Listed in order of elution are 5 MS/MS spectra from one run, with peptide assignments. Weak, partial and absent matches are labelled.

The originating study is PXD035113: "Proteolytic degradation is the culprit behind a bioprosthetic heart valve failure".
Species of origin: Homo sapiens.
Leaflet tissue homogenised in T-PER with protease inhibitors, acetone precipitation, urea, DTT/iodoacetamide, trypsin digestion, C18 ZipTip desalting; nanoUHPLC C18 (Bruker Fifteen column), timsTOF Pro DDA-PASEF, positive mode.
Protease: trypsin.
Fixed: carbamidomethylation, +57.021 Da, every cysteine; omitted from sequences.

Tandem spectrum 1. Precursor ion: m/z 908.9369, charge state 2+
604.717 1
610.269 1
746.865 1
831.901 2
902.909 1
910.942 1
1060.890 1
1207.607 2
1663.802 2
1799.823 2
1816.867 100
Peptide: GPP[+15.9949]GPMGPP[+15.9949]GLAGPPGESGR
Estimated probability: 20%
Other possibilities: GPP[+15.9949]GPMGPPGLAGPP[+15.9949]GESGR (confidence 15%)
Positional isomers that this scan does not fully resolve.
Explained peaks for the leading candidate: 1816.867 [prec]; 1207.607 [y13]; 831.901 [y18^2]; 610.269 [b7]; 746.865 [y16^2]

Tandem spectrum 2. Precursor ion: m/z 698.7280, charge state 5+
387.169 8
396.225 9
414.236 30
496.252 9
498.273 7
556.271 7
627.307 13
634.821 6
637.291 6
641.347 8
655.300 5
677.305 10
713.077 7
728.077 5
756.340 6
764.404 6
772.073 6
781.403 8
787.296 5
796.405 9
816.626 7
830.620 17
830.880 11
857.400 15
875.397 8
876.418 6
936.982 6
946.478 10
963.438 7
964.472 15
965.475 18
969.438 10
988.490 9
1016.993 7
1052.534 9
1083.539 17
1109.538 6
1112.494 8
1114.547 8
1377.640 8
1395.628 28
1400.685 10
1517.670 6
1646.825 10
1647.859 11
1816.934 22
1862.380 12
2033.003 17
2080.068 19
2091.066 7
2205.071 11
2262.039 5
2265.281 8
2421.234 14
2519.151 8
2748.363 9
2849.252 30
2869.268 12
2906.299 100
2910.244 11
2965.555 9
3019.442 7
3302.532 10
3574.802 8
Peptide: unknown

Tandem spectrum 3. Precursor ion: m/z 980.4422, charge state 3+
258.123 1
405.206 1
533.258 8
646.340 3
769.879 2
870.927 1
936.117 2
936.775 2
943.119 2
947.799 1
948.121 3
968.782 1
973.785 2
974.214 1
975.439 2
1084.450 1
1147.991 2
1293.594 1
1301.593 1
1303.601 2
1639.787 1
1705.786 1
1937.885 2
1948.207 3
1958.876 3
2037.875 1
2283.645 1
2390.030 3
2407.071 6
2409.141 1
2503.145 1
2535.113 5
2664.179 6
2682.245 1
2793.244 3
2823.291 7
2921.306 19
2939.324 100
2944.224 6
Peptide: QEVNPVRQEIESETTS[+79.9663]EEQIQEEK
Estimated probability: 80%
Explained peaks: 2939.324 [prec]; 533.258 [y4]; 2407.071 [b20]; 2664.179 [b22]; 2535.113 [b21]; 2390.030 [b20-17]; 646.340 [y5]; 2793.244 [b23]; 769.879 [b13^2]; 1303.601 [y11-98]; 1639.787 [b14]; 870.927 [b15^2]; 258.123 [y4-18^2]; 2682.245 [y22]; 405.206 [y3]; 947.799 [prec-98^3]

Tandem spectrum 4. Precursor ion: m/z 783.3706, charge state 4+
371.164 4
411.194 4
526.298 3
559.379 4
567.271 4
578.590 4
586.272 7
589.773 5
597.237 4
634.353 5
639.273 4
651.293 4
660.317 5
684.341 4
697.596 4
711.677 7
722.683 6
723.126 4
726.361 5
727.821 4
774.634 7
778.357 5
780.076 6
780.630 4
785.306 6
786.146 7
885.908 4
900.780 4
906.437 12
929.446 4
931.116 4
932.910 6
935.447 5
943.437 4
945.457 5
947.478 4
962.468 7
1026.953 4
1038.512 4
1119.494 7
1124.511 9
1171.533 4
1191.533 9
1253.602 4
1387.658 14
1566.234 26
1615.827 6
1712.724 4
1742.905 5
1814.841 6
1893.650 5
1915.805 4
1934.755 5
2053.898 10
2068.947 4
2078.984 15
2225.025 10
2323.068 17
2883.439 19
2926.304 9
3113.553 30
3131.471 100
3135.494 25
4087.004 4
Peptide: CSPHLVLSALTSDNHGAT[-18.0106]YAFSGTHYWR
Estimated probability: 20%
Other possibilities: CSPHLVLSALTSD[-18.0106]NHGATYAFSGTHYWR (confidence 15%)
Positional isomers that this scan does not fully resolve.
Explained peaks for the leading candidate: 2883.439 [y26]; 906.437 [y7]; 2225.025 [b21]; 1124.511 [y9]; 932.910 [y16^2]; 947.478 [b9-18]; 1026.953 [y18^2]; 651.293 [y17^3]; 929.446 [y25^3]

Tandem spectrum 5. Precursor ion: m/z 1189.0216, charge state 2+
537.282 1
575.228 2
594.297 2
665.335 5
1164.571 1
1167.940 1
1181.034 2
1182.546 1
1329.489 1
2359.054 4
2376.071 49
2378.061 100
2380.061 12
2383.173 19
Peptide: AGMEWYQTCSN[+0.9840]NGLVAGFQSR
Estimated probability: 55%
Other possibilities: AGMEWYQTCSNN[+0.9840]GLVAGFQSR (confidence 20%); AGMEWYQ[+0.9840]TCSNNGLVAGFQSR (confidence 15%)
Positional isomers that this scan does not fully resolve.
Explained peaks for the leading candidate: 665.335 [y6]; 575.228 [b5]; 594.297 [y5]; 1329.489 [b11]; 537.282 [y4]